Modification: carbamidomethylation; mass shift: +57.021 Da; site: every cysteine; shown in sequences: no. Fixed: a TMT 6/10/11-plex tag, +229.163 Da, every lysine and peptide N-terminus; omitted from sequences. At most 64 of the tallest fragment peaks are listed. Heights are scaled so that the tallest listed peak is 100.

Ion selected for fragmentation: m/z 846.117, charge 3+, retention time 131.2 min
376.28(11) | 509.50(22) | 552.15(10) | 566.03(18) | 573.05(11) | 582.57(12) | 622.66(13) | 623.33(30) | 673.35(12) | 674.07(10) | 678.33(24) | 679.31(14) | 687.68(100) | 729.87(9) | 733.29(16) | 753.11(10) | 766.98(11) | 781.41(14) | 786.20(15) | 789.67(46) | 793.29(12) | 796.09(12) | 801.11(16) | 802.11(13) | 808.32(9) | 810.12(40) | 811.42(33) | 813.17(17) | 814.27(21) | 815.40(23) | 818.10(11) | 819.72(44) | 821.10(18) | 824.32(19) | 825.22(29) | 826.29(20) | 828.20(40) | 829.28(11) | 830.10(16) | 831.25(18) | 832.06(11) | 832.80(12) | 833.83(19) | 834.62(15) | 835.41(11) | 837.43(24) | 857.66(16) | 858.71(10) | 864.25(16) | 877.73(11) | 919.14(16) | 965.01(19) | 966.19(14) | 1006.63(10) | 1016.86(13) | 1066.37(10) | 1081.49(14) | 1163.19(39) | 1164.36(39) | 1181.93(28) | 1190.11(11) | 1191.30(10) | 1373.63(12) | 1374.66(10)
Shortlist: {"RILYQNLNEPTTWSLTSDR": 0.99}
Modified residues: only the fixed ones
Protein's organism: Homo sapiens
Observed mass: 2535.329 Da
Residues the ladder does not order: R1-N8, W13-D18
Interpreted peaks: y5-H2O or y10-H2O++ = 573.05 | y10++ = 582.57 | b8++ = 623.33 | b9-H2O++ or y6 = 678.33 | b9++ = 687.68 | b11++ = 786.20 | b12-H2O++ or b12-NH3++ = 828.20 | y7 = 864.25 | y9 = 1066.37 | y10 = 1163.19 | b18++ = 1181.93 | b9 = 1373.63 | b9 iso1 = 1374.66

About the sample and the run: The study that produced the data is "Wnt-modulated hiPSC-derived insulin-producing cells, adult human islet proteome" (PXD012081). The sample was taken from Homo sapiens. Sample conditions: run type: fraction series; material: hiPSC-derived pancreatic endocrine cells and adult pancreatic islets (mixed in TMT pool); extract: basic pH reversed-phase peptide fraction. Digest: trypsin. MS2 spectra: CID, acquired on Orbitrap Fusion. Fragment masses are of low resolution, good to about 0.5 m/z.